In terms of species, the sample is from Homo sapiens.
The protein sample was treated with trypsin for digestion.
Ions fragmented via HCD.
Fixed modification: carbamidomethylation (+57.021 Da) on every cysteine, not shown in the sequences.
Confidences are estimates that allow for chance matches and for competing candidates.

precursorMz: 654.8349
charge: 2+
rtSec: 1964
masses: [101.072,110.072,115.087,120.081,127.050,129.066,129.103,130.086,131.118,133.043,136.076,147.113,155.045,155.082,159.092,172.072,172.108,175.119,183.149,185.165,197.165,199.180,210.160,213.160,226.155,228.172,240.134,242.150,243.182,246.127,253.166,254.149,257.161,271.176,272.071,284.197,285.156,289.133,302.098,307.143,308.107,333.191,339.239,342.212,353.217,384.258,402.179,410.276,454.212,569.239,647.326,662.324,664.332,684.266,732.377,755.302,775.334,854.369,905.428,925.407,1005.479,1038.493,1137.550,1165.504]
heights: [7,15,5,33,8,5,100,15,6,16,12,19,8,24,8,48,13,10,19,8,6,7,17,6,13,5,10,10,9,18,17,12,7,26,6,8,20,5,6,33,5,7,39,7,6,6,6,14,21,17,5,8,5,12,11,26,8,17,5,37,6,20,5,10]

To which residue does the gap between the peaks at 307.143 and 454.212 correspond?
Taking the difference yields 147.069, in agreement with phenylalanine (F), residue mass 147.068.

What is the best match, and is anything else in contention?
[+43.0058]-KVIAVADDFCK (near certain)

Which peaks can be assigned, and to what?
Imm-F = 120.081, y(1)-H2O = 129.103, y(1)-NH3 = 130.086, Imm-C(cam) = 133.043, y(1) = 147.113, b(1) = 172.108, int. AVA = 242.150, a(2) = 243.182, b(2)-H2O = 253.166, b(2)-NH3 = 254.149, b(2) = 271.176, int. VIA = 284.197, y(2)-H2O = 289.133, int. ADD = 302.098, y(2) = 307.143, b(3) = 384.258, y(3) = 454.212, y(4) = 569.239, y(5) = 684.266, y(6) = 755.302, y(7) = 854.369, y(8) = 925.407, y(9) = 1038.493, y(10) = 1137.550